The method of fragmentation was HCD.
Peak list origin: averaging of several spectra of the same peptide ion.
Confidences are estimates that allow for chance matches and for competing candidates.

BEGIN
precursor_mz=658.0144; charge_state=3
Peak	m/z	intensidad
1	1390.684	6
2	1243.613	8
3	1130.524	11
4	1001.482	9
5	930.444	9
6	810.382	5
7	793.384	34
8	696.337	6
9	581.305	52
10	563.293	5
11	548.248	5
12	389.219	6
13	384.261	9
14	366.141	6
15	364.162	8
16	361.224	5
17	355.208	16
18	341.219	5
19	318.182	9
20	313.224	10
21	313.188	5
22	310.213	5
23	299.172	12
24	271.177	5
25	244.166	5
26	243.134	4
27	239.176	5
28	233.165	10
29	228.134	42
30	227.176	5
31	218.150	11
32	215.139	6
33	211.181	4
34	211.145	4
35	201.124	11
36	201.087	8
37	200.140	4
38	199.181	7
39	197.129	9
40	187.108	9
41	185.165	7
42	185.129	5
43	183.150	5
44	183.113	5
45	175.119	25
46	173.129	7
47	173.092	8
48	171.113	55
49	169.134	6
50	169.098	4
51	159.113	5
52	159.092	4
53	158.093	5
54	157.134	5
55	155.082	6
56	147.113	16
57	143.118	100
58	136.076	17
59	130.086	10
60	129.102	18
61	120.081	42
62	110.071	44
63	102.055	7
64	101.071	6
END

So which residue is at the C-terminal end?
It is lysine (K).

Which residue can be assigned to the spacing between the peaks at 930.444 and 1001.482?
Measured gap 71.038 versus residue mass 71.037: a match to alanine (A).

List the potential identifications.
AVGLAGLFIEAHPDPEHAK (secure, 99%)

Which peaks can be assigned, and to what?
mz,ion
143.118,a_2
171.113,b_2
581.305,y_5
110.071,imm. H
228.134,b_3
120.081,imm. F
793.384,y_7
129.102,y_1-H2O
147.113,y_1
355.208,y_3
299.172,internal-GLAG
201.124,y_2-NH3
1130.524,y_10
218.150,y_2
130.086,y_1-NH3
313.224,a_4
930.444,y_8
318.182,internal-GLF
1001.482,y_9
201.087,internal-EA
364.162,internal-PEH
173.092,internal-EA-CO
1243.613,y_11
102.055,imm. E
1390.684,y_12
696.337,y_6
389.219,internal-AGLF
215.139,internal-IE-CO
157.134,internal-LA-CO
185.129,internal-LA
563.293,y_5-H2O
341.219,b_4
243.134,internal-IE
200.140,a_3

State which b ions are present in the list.
b2, b3 and b4.

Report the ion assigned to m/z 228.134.
m/z: 228.134 | Ion: b_3 | Description: the first 3 residues (AVG), charge 1+

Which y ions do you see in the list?
y1, y2, y3, y5, y6, y7, y8, y9, y10, y11 and y12.

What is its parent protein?
2-dehydro-3-deoxyphosphooctonate aldolase (kdsA, P0A715), residues 230 to 248.